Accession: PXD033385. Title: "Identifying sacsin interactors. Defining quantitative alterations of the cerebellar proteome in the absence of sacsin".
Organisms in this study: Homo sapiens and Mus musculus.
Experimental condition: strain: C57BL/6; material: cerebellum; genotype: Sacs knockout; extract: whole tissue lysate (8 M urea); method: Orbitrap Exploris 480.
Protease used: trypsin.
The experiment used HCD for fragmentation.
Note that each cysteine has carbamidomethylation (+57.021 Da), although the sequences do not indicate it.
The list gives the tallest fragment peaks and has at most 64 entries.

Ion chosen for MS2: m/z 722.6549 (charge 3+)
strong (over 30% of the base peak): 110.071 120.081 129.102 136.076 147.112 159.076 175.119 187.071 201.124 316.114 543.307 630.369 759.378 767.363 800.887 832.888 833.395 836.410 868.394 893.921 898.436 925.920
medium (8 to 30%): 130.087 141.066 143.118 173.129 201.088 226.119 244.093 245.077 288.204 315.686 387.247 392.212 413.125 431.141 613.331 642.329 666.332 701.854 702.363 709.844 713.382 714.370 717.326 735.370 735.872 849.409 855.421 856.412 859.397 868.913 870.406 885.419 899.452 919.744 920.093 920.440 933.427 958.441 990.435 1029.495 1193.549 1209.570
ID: DAEDAM[+15.9949]DAMDGAVLDGRELR
Reliability: leaning
Other candidates: DAEDAMDAM[+15.9949]DGAVLDGRELR, doubtful
Peak labels (first sequence): [(175.12, "y1"), (288.20, "y2"), (630.37, "y5"), (315.69, "y5^2+"), (543.31, "y10^2+"), (666.33, "y12^2+"), (701.85, "y13^2+"), (759.38, "y14^2+"), (832.89, "y15^2+"), (868.39, "y16^2+"), (925.92, "y17^2+"), (990.44, "y18^2+"), (187.07, "b2"), (316.11, "b3"), (431.14, "b4"), (613.33, "y5-NH3"), (800.89, "y15-CH4SO^2+"), (836.41, "y16-CH4SO^2+"), (859.40, "y16-H2O^2+"), (893.92, "y17-CH4SO^2+"), (958.44, "y18-CH4SO^2+"), (413.13, "b4-H2O"), (159.08, "a2"), (244.09, "DGA internal"), (833.40, "y15^2+ isotope")]